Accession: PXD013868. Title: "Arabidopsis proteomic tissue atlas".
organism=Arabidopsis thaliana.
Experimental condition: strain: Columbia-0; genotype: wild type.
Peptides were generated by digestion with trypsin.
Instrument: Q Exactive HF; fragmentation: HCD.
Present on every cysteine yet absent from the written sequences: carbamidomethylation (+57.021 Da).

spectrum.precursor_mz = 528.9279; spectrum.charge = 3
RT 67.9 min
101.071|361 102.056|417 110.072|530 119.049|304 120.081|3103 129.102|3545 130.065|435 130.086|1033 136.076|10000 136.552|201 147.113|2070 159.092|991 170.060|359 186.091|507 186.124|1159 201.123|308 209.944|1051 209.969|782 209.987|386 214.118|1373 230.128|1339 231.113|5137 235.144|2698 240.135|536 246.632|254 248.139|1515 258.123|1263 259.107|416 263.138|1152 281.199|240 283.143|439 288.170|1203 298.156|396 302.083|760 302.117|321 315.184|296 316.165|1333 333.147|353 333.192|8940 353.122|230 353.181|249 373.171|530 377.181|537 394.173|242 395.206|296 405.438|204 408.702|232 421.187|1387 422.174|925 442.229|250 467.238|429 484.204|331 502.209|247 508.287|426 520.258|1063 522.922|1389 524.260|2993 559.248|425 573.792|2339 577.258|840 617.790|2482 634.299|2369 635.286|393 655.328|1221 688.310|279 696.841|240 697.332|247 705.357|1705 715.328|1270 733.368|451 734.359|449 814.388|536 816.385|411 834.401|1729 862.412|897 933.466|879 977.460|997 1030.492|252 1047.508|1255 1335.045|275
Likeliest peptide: QFYVNVEKEDWK
Confidence in the match: secure
Close rivals: none found
Modifications: none; Molecular formula: C74H105N17O22; Theoretical neutral mass: 1583.7620 Da; Precursor mass error: -0.1 ppm; Explained intensity: 76%; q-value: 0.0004; Residues whose order the peaks leave open: Q1-F2, E9-D10
Fragment matches: y1 +K 147.113, y2 +W 333.192, y4 +ED 577.258, y5 +K 705.357, y5^2+ 353.181, y6 +E 834.401, y7 +V 933.466, y7^2+ 467.238, y8 +N 1047.508, y8^2+ 524.260, y9^2+ +V 573.792, y10^2+ +Y 655.328, y1-H2O 129.102, y1-NH3 130.086, y2-H2O 315.184, y2-NH3 316.165, y4-H2O 559.248, y6-H2O 816.385, y6-H2O^2+ 408.702, y8-NH3 1030.492, b2-H2O 258.123, b2-NH3 259.107, b3-H2O 421.187, b3-NH3 422.174, b4-H2O 520.258, b5-H2O 634.299, b5-NH3 635.286, b6-H2O 733.368, b6-NH3 734.359, b7-H2O 862.412, b10-H2O^2+ 617.790, a1 101.071, a2 248.139, precursor-H2O^3+ 522.922, int. VN-CO 186.124, int. VN 214.118, int. YV-CO 235.144, int. YV 263.138, int. KED 373.171, int. YVN 377.181, int. VNVE 442.229, imm(E) 102.056, imm(F) 120.081, imm(Y) 136.076, imm(W) 159.092